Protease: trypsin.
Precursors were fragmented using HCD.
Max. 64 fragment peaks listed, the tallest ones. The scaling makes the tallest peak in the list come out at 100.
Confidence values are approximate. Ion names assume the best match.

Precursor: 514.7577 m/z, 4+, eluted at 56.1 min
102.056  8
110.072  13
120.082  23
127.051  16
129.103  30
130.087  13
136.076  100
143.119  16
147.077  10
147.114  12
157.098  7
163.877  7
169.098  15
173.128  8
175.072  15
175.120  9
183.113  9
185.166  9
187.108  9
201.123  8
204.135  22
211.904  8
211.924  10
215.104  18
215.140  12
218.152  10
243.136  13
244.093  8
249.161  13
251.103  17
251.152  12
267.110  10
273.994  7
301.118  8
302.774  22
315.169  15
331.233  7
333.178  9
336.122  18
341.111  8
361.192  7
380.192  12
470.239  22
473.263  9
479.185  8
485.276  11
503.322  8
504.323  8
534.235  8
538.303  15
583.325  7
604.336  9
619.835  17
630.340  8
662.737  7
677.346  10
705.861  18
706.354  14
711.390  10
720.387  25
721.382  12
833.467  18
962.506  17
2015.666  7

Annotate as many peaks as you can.
m/z 147.11: y1
m/z 204.14: y2
m/z 333.18: y3
m/z 470.24: y4
m/z 583.33: y5
m/z 720.39: y6
m/z 833.47: y7
m/z 962.51: y8
m/z 538.30: y9(2+)
m/z 619.84: y10(2+)
m/z 677.35: y11(2+)
m/z 705.86: y12(2+)
m/z 215.10: b2
m/z 129.10: y1-H2O
m/z 130.09: y1-NH3
m/z 315.17: y3-H2O
m/z 187.11: a2
m/z 336.12: int GDY
m/z 380.19: int ELH
m/z 102.06: imm. E
m/z 110.07: imm. H
m/z 136.08: imm. Y

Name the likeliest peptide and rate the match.
VDSSSGLGDYLELHIHQ[Deamidated]GK (0.99)